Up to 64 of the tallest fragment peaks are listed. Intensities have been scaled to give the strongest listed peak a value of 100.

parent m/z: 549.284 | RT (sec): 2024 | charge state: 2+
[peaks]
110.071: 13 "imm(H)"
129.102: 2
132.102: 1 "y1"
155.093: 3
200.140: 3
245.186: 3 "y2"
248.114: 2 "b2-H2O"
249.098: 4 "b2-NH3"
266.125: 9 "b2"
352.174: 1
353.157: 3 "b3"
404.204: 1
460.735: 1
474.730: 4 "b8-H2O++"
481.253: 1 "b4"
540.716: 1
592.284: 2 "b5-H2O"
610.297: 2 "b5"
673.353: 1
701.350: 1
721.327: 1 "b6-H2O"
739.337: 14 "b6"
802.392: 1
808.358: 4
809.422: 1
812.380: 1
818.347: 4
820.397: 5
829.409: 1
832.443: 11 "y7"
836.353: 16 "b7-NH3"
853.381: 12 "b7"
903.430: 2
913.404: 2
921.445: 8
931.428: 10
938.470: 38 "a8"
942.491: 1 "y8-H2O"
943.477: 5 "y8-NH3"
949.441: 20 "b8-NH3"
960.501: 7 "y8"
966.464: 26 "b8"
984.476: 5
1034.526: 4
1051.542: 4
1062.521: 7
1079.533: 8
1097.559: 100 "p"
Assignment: HQSKEENLI
Conf.: high, 99%
Chemical formula: C46H76N14O17
Monoisotopic mass: 1096.5513 Da
Matched intensity: 78%
Backbone bonds with an ion: 8 of 8
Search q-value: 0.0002
Protein match: Cytosolic Fe-S cluster assembly factor NUBP1 (NUBP1, P53384)
Location: 310-318
Species: Homo sapiens
Order not fixed by the main ion series: none

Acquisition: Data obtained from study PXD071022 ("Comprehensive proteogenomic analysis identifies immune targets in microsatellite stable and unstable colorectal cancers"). Sample from Homo sapiens. Sample conditions: material: primary tumor tissue (colon); clinical group: gastrointestinal stromal tumor; extract: HLA class I peptides (W6/32 immunoprecipitation). Enzyme field: none; sample not digested. Which instrument? Orbitrap Ascend.